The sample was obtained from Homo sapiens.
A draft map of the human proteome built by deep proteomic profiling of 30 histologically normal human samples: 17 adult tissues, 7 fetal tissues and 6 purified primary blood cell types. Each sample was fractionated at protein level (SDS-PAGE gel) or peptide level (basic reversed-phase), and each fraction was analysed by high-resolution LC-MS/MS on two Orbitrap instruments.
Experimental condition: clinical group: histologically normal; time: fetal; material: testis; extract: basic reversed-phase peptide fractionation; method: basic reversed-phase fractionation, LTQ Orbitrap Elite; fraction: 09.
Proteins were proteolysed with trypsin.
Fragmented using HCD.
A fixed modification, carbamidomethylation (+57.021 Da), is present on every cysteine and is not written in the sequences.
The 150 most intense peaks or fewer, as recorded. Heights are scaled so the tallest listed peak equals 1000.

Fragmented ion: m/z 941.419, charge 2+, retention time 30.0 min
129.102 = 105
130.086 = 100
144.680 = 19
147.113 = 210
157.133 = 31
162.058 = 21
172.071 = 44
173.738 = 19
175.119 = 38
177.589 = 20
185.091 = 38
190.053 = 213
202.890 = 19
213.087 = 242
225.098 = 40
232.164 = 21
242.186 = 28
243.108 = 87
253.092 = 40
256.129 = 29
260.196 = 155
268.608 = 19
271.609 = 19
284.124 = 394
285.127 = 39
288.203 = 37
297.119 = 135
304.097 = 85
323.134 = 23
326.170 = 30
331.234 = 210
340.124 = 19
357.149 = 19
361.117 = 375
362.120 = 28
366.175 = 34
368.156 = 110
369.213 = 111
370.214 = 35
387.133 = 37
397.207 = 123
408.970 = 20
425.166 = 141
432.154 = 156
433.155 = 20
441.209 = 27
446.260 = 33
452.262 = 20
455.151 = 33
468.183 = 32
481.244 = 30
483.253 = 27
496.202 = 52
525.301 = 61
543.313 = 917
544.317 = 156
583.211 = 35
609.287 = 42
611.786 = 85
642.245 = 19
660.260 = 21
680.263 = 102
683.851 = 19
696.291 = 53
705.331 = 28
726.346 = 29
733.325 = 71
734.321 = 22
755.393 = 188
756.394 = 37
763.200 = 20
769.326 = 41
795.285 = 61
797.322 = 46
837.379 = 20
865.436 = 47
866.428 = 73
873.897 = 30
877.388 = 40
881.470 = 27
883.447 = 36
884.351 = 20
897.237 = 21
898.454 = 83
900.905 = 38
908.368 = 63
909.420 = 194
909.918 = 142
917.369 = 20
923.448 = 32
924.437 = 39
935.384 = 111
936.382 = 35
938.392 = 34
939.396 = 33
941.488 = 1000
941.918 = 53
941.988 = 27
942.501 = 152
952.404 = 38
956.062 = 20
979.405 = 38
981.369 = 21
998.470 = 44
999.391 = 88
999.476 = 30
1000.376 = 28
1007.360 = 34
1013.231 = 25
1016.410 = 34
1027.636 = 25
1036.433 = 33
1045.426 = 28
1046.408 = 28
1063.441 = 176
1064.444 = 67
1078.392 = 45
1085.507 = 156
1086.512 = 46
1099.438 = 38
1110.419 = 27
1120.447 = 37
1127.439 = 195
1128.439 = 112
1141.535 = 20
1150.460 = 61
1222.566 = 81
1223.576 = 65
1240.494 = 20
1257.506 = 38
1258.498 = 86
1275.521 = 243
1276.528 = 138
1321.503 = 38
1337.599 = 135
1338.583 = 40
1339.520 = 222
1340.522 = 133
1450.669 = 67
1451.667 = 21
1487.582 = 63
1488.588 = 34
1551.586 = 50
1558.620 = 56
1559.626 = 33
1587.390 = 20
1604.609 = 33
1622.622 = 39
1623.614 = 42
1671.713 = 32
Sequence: (+42.01)-M(+15.99)NGALDHSDQPDPDAIK
Estimated probability: 0.99
Runners-up: n/a
Modifications: acetylation on the N-terminus and oxidation on M1
Chemical formula: C77H120N22O31S
Calculated mass: 1880.8211 Da
Explained intensity: 68%
Cleavages seen: 15 of 16
From protein: CUGBP Elav-like family member 2 (CELF2, O95319)
Protein's organism: Homo sapiens
Observed mass: 1880.823 Da
Peak identities: 129.102 (y1-H2O), 130.086 (y1-NH3), 147.113 (y1), 162.058 (a1), 172.071 (NG internal), 185.091 (PD-CO internal), 190.053 (b1), 213.087 (PD internal), 225.098 (HS internal), 242.186 (y2-H2O), 243.108 (NGA internal), 253.092 (DH internal), 260.196 (y2), 284.124 (PDA internal), 285.127 (PDA internal M+1), 297.119 (b3-CH4SO), 304.097 (b2), 331.234 (y3), 340.124 (DHS internal), 361.117 (b3), 362.120 (b3 M+1), 366.175 (LDH internal), 368.156 (b4-CH4SO), 397.207 (PDAI internal), 425.166 (PDPD internal), 432.154 (b4), 433.155 (b4 M+1), 446.260 (y4), 455.151 (DHSD internal), 468.183 (HSDQ internal), 496.202 (PDPDA internal), 525.301 (y5-H2O), 543.313 (y5), 544.317 (y5 M+1), 609.287 (PDPDAI internal), 611.786 (y11++), 660.260 (b6), 733.325 (b7-CH4SO), 755.393 (y7), 756.394 (y7 M+1), 769.326 (a7), 797.322 (b7), 865.436 (y8-H2O), 866.428 (y8-NH3), 883.447 (y8), 884.351 (b8), 909.420 (p-CH4SO++), 909.918 (p-CH4SO++ M+1), 935.384 (b9-CH4SO), 936.382 (b9-CH4SO M+1), 981.369 (b9-H2O), 998.470 (y9), 999.391 (b9), 999.476 (y9 M+1), 1063.441 (b10-CH4SO), 1064.444 (b10-CH4SO M+1), 1085.507 (y10), 1086.512 (y10 M+1), 1110.419 (b10-NH3), 1127.439 (b10), 1128.439 (b10 M+1), 1222.566 (y11), 1223.576 (y11 M+1), 1275.521 (b12-CH4SO), 1276.528 (b12-CH4SO M+1), 1321.503 (b12-H2O), 1337.599 (y12), 1339.520 (b12), 1340.522 (b12 M+1), 1450.669 (y13), 1451.667 (y13 M+1), 1551.586 (b14), 1622.622 (b15), 1623.614 (b15 M+1), 1671.713 (b16-CH4SO)